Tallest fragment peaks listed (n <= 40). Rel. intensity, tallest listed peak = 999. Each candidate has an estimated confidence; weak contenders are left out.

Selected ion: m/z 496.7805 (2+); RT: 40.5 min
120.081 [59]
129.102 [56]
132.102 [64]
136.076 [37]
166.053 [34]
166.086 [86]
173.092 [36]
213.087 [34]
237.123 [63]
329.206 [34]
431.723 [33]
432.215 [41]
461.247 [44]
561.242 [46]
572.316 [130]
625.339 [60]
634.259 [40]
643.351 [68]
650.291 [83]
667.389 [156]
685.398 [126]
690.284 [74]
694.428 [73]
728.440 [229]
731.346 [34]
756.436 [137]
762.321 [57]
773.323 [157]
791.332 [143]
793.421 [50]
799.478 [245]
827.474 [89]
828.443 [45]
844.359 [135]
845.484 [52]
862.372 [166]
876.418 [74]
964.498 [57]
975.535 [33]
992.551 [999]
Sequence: REASKIAAF
P(correct): 98%
Chemical formula: C44H73N13O13
Residues whose order the peaks leave open: R1-K5
Ions assigned: [(166.086, "y1"), (237.123, "y2"), (572.316, "b5"), (685.398, "b6"), (756.436, "b7"), (827.474, "b8"), (667.389, "b6-H2O"), (728.440, "a7"), (799.478, "a8"), (992.551, "parent"), (120.081, "imm(F)")]

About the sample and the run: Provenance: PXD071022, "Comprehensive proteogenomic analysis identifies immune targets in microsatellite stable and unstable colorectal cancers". The origin of the sample is Homo sapiens. Experimental condition: material: primary tumor tissue (large intestine); clinical group: colorectal adenocarcinoma; extract: HLA class I peptides (W6/32 immunoprecipitation). The peptides were measured without protease digestion. Acquisition was done on Orbitrap Ascend.